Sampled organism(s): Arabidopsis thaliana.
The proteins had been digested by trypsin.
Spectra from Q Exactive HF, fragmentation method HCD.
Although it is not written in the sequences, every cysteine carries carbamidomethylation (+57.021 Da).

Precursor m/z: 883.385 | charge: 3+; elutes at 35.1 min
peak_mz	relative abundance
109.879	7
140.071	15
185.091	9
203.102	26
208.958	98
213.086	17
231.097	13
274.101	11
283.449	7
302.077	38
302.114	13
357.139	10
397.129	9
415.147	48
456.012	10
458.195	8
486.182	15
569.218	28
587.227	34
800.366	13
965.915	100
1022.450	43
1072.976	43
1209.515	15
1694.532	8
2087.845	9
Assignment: ETSDATLGSEENQQDKDHQCLDK (90%)
Theoretical neutral mass: 2647.1304 Da
Bonds covered: 6 of 22
Neutral mass: 2647.133 Da
Order not fixed by the main ion series: E1-T2, S3-A5, G8-K16, H18-K23
Peak identities:
- y16++, 965.915
- b4-H2O, 415.147
- y18++, 1072.976
- y17++, 1022.450
- b6-H2O, 587.227
- a2, 203.102
- b2-H2O, 213.086
- y21++, 1209.515
- b5-H2O, 486.182
- y6, 800.366
- b2, 231.097
- internal-SDA, 274.101
- y7++, 458.195